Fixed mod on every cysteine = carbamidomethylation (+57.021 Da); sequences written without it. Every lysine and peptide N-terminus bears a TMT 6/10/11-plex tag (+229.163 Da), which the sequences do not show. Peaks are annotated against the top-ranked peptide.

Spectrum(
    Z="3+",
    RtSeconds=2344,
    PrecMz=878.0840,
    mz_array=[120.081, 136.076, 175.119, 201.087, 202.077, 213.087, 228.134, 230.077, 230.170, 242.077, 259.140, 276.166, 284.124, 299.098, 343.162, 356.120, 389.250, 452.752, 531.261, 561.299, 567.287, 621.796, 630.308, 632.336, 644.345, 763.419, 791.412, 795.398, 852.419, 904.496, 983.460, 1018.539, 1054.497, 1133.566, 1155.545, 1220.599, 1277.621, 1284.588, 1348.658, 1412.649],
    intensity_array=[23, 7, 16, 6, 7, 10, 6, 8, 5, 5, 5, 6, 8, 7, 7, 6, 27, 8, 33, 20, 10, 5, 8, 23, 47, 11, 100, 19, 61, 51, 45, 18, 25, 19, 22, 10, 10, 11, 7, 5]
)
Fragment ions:
  120.081 imm. F
  136.076 imm. Y
  175.119 y1
  201.087 internal AE
  228.134 internal LN
  230.077 internal ND
  230.170 intact tag
  259.140 y2-NH3
  276.166 y2
  343.162 internal LND
  389.250 y3
  531.261 b3
  561.299 y5
  632.336 y6
  644.345 b4
  763.419 a5
  791.412 b5
  795.398 y7
  852.419 y8
  904.496 b6
  983.460 y9
  1018.539 b7
  1054.497 y10
  1133.566 b8
  1155.545 y11
  1220.599 b9
  1277.621 b10
  1284.588 y12
  1348.658 b11
  1412.649 y14
Best candidate: EGDLFLNDSGAETAMGYAGDLTR
Match confidence: 0.99
Modified residues: only the fixed ones | Chemical formula: C109[13C]4H175N28[15N]O41S | Theoretical neutral mass: 2631.2326 Da | Error: -0.9 ppm | Intensity explained: 90% | Backbone bonds with an ion: 19 of 22 | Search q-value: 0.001 | Precursor neutral mass: 2631.230 Da | Order not fixed by the main ion series: E1-D3, G19-D20

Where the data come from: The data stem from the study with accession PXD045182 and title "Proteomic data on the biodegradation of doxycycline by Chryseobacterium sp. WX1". The sample analysed here came from Chryseobacterium sp. P567. Peptides were generated by digestion with trypsin. MS/MS on Orbitrap Exploris 480, fragmentation by HCD.